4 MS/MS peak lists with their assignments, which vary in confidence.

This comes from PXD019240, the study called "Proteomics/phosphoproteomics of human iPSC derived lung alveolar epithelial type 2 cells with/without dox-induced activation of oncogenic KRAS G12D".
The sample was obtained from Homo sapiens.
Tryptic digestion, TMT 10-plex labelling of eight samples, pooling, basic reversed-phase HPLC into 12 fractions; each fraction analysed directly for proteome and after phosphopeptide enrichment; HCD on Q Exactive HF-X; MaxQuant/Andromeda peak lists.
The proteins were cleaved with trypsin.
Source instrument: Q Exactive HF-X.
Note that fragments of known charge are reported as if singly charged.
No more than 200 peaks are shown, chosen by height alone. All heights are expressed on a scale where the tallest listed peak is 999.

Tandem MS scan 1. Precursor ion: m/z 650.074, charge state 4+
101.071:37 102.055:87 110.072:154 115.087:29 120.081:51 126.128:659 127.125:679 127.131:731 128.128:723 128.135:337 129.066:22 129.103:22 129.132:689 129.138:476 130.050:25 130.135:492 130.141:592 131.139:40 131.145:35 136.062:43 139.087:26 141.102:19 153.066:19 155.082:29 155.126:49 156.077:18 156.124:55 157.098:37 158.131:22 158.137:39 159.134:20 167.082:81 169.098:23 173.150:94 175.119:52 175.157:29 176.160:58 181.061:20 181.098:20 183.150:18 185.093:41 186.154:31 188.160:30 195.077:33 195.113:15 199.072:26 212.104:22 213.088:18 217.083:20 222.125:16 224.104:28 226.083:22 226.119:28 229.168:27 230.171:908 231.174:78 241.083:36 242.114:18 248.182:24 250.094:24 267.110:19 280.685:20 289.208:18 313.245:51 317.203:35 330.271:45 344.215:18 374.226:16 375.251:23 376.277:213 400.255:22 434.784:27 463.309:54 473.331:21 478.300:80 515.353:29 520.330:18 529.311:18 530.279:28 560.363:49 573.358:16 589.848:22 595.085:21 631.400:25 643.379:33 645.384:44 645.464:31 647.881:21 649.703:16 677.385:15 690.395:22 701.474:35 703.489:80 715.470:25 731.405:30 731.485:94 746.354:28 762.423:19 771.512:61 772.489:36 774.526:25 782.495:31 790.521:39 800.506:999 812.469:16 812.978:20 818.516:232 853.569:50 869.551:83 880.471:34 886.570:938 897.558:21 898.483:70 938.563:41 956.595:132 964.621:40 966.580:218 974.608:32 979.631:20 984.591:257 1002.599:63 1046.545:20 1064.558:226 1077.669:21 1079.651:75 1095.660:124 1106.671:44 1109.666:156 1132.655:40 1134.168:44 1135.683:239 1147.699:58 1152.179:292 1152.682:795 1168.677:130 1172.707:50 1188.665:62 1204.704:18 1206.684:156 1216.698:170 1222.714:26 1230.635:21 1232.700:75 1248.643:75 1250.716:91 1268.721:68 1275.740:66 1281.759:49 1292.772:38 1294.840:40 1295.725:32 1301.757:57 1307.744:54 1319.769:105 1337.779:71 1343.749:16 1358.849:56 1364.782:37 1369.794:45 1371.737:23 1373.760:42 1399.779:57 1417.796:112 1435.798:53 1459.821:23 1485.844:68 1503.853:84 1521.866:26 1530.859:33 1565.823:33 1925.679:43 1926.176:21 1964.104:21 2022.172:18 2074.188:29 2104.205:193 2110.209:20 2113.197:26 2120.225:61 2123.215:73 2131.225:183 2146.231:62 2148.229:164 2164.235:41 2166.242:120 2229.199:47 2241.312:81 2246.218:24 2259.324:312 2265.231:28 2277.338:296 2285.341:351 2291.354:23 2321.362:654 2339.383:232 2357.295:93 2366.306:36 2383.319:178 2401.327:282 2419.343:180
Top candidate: (tmt)-SGK(tmt)SPSPS(ph)PT(ph)S(ph)PGSLRK(tmt) (prob. 35%) or (tmt)-SGK(tmt)S(ph)PS(ph)PSPTS(ph)PGSLRK(tmt) (prob. 20%) or (tmt)-SGK(tmt)SPS(ph)PS(ph)PTS(ph)PGSLRK(tmt) (prob. 10%) or (tmt)-SGK(tmt)SPS(ph)PSPT(ph)S(ph)PGSLRK(tmt) (prob. 10%)
The site of the modification is ambiguous.
Ion assignments under the best match: 126.128 reporter, 127.125 reporter, 127.131 reporter, 128.128 reporter, 128.135 reporter, 129.132 reporter, 129.138 reporter, 130.135 reporter, 130.141 reporter, 131.139 reporter, 131.145 reporter, 224.104 int(PGS-H2O), 230.171 intact tag, 231.174 intact tag M+1, 242.114 int(PGS), 289.208 a1, 317.203 b1, 374.226 b2, 376.277 y1, 434.784 y6-H2O++, 478.300 y7-H3PO4++, 515.353 y2-NH3, 645.464 y3, 703.489 a3, 715.470 y4-NH3, 731.485 b3, 771.512 y5-H2O, 772.489 y5-NH3, 790.521 a4, 800.506 b4-H2O, 818.516 b4, 869.551 y6-NH3, 886.570 y6, 897.558 b5-H2O, 974.608 a6, 984.591 b6-H2O, 1002.599 b6, 1168.677 b8-H3PO4, 1248.643 b8-H2O

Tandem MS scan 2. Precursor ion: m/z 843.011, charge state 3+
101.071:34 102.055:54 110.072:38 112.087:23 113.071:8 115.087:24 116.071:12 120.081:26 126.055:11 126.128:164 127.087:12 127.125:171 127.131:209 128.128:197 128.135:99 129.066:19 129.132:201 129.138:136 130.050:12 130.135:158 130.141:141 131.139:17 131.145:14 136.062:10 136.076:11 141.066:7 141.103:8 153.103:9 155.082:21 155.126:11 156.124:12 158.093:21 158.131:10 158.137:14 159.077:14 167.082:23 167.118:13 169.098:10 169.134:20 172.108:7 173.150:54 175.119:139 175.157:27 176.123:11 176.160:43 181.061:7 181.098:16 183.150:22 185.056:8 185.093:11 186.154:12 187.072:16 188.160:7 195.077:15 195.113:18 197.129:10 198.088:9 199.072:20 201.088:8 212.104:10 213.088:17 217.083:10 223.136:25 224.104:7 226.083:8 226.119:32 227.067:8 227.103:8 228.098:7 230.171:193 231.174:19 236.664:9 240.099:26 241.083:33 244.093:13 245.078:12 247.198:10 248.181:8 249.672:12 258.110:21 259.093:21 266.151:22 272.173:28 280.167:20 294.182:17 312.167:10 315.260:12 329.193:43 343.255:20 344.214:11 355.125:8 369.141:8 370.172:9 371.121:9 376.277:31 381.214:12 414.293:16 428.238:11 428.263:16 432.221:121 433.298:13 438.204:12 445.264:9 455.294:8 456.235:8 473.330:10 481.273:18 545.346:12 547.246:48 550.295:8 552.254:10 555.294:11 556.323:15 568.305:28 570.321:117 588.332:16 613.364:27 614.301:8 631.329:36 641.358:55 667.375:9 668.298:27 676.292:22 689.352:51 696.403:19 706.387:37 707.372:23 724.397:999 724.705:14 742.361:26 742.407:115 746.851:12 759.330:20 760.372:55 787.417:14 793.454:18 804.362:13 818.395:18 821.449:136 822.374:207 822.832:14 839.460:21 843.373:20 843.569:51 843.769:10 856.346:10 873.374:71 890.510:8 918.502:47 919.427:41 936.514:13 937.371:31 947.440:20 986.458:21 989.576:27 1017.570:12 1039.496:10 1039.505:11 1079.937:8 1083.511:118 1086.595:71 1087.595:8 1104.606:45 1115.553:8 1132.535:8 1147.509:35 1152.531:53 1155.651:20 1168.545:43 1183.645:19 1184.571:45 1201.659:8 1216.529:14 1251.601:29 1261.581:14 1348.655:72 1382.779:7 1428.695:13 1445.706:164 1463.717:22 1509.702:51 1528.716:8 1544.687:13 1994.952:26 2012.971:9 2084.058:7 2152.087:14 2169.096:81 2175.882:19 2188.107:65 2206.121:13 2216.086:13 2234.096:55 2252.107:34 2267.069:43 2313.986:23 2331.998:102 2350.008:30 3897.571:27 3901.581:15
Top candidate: (tmt)-S(ph)RDAT(ph)PPVS(ph)PINM(ox)EDQER (prob. 70%)
Ion assignments: 101.071 imm Q, 102.055 imm E, 112.087 imm R-NH3, 126.128 reporter, 127.125 reporter, 127.131 reporter, 128.128 reporter, 128.135 reporter, 129.132 reporter, 129.138 reporter, 130.135 reporter, 130.141 reporter, 131.139 reporter, 131.145 reporter, 158.093 y1-NH3, 175.119 y1, 176.123 y1 M+1, 230.171 intact tag, 231.174 intact tag M+1, 370.172 b4++, 432.221 y3, 455.294 b2-H3PO4, 547.246 y4, 570.321 b3-H3PO4, 641.358 b4-H3PO4, 668.298 b3, 676.292 y5, 746.851 b11-H3PO4++, 759.330 y6-CH4SO, 822.374 b5-H3PO4, 873.374 y7-CH4SO, 919.427 b6-H3PO4, 937.371 y7, 986.458 y8-CH4SO, 1083.511 y9-CH4SO, 1115.553 b8-H3PO4, 1147.509 y9, 1216.529 y10-H3PO4, 1509.702 y13-H3PO4

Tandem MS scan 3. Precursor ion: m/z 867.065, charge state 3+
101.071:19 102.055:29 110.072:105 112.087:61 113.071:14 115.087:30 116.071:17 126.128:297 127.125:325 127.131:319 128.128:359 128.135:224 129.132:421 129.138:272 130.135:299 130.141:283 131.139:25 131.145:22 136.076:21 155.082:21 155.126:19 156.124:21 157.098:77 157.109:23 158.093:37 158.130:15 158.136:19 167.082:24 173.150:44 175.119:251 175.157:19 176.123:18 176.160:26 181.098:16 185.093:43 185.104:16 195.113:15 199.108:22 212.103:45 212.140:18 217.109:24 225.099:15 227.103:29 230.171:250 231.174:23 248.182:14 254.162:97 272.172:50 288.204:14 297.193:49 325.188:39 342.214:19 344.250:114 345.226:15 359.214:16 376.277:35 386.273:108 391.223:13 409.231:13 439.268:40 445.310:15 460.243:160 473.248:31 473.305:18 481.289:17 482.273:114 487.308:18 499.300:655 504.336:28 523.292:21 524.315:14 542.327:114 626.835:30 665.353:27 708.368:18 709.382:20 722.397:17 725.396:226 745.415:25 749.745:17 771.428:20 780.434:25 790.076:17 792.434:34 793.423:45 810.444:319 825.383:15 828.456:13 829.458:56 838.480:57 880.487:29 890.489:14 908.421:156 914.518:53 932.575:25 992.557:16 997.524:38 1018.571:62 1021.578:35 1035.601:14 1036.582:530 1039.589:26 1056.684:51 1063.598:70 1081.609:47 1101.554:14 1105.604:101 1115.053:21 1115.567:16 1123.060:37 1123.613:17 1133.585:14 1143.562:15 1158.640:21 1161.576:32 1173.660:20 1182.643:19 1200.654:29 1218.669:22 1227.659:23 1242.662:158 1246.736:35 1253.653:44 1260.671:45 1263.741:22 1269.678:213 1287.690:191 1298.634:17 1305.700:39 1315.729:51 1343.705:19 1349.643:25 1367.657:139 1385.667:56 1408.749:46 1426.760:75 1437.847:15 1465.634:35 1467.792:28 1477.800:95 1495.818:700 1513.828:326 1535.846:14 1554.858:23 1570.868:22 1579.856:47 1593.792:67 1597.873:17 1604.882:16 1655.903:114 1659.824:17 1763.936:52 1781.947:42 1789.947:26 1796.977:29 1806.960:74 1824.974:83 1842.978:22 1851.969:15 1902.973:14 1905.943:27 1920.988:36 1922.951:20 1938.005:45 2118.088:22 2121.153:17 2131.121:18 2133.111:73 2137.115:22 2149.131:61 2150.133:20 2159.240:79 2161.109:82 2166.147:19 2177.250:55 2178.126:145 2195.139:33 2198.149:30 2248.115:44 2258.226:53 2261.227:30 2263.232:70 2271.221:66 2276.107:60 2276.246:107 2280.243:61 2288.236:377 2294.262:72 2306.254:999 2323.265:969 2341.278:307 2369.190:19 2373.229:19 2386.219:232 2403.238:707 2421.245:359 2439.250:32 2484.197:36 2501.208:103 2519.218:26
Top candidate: (tmt)-RSS(ph)GAGT(ph)PRHS(ph)PTLPEPGGLR (prob. 50%) or (tmt)-RS(ph)SGAGT(ph)PRHS(ph)PTLPEPGGLR (prob. 45%)
The site of the modification is ambiguous.
Ion assignments under the best match: 102.055 imm E, 110.072 imm H, 112.087 imm R-NH3, 126.128 reporter, 127.125 reporter, 127.131 reporter, 128.128 reporter, 128.135 reporter, 129.132 reporter, 129.138 reporter, 130.135 reporter, 130.141 reporter, 131.139 reporter, 131.145 reporter, 157.109 y1-H2O, 158.093 y1-NH3, 175.119 y1, 176.123 y1 M+1, 212.103 int(PGG), 230.171 intact tag, 231.174 intact tag M+1, 288.204 y2, 325.188 int(PGGL), 345.226 y3, 386.273 b1, 391.223 int(PRH), 445.310 a2, 473.305 b2, 482.273 y5-NH3, 499.300 y5, 542.327 b3-H3PO4, 708.368 y7-NH3, 725.396 y7, 825.383 b6, 838.480 y8, 908.421 b7-H3PO4, 1018.571 y10-H2O, 1036.582 y10, 1105.604 y11-H3PO4, 1161.576 b9-H3PO4, 1242.662 y12-H3PO4, 1298.634 b10-H3PO4, 1465.634 b11-H3PO4, 1495.818 y14-H3PO4, 1593.792 y14

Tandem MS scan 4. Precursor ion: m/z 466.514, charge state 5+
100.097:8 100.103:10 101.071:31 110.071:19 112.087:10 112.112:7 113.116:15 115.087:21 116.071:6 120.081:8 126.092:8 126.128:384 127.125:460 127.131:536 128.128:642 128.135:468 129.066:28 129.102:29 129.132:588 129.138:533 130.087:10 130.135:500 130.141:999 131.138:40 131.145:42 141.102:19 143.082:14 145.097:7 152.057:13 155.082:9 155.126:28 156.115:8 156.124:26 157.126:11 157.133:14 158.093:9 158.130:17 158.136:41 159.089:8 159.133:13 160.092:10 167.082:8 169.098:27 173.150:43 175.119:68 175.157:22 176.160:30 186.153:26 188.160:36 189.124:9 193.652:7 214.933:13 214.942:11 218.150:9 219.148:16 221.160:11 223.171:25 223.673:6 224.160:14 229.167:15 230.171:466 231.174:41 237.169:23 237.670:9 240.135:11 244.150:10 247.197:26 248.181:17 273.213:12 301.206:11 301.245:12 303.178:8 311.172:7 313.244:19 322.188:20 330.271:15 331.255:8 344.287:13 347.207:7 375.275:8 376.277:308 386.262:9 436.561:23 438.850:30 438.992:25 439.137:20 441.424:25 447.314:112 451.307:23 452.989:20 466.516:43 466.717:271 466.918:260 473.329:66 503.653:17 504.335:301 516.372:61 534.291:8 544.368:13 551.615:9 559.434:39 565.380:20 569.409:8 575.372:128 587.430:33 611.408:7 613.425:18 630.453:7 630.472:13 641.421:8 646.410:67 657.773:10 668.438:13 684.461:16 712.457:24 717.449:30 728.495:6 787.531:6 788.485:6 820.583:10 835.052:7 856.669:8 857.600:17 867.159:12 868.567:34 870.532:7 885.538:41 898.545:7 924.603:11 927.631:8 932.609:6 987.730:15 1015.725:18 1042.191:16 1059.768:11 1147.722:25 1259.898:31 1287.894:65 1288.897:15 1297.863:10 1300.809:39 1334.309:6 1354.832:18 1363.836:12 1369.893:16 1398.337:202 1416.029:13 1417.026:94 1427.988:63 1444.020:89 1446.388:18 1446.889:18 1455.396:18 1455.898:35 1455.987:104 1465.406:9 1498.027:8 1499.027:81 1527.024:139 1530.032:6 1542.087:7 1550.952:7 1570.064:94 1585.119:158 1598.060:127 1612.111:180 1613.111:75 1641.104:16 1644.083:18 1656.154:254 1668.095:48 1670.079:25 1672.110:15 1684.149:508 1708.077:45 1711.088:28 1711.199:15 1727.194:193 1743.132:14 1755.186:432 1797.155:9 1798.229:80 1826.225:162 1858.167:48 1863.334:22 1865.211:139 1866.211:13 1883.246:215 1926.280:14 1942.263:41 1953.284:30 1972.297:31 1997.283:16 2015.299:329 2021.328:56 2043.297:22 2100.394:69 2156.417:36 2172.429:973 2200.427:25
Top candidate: no reliable match